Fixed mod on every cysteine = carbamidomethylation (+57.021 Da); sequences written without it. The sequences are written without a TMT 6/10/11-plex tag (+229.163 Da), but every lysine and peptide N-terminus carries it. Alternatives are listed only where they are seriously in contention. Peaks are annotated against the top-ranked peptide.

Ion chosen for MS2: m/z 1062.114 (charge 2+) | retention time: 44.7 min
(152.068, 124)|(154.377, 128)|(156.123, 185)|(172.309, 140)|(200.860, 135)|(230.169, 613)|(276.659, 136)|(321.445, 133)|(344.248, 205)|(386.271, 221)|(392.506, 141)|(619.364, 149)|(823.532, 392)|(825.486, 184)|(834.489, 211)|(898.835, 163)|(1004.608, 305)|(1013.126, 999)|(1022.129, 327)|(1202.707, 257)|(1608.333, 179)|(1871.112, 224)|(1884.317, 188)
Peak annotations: 619.364 [y3+], 1202.707 [y6+], 386.271 [b1+], 823.532 [b6-H3PO4+], 825.486 [b11-H3PO4++], 1013.126 [parent-H3PO4++], 230.169 [tag ion]
Suggested sequence: RAVVVS[+79.9663]PKEENK [90%]
Theoretical neutral mass: 2122.2120 Da
Matched intensity: 49%
Bond coverage: 3 of 11
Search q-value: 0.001
Precursor neutral mass: 2122.213 Da
Stretches of unproven order: A2-S6, P7-E9, E10-K12

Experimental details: The sample material stems from Homo sapiens. The proteins had been digested by trypsin. The instrument used was Q Exactive.